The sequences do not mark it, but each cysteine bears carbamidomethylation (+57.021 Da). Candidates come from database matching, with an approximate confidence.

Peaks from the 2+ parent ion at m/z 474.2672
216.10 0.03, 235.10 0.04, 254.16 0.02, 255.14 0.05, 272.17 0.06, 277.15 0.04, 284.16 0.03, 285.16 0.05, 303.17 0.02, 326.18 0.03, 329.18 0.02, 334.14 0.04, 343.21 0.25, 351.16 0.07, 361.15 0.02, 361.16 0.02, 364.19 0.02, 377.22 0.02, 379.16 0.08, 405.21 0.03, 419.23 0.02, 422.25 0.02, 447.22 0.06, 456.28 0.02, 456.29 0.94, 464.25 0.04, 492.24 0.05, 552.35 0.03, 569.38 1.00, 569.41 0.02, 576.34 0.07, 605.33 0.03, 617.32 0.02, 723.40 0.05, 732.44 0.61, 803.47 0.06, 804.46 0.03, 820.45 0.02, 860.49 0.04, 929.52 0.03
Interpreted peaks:
272.17 y2
343.21 y3
456.29 y4
569.38 y5
732.44 y6
803.47 y7
860.49 y8
216.10 b3
379.16 b4
492.24 b5
605.33 b6
254.16 y2-H2O
255.14 y2-NH3
326.18 y3-NH3
552.35 y5-NH3
361.15 b4-H2O
464.25 a5
277.15 internal-YL
405.21 internal-GAYL
Proposed sequence: SGAYLIAPR
Confidence: 99%
Not ruled out: nothing close
Theoretical neutral mass: 946.5236 Da
Intensity explained: 83%
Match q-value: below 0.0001
Protein: TonB-dependent receptor (CCNA_01859, A0A0H3C8C8)
Location: 465-473
Taxon: Caulobacter vibrioides
Measured neutral mass: 946.520 Da

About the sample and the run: organism=Caulobacter vibrioides NA1000. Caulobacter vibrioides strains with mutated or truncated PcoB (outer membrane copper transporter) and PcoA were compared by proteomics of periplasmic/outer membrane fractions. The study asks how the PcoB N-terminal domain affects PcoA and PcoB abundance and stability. Experimental condition: strain: NA1000; medium: PYE. The proteins underwent trypsin digestion. Mass spectrometer used: timsTOF Pro.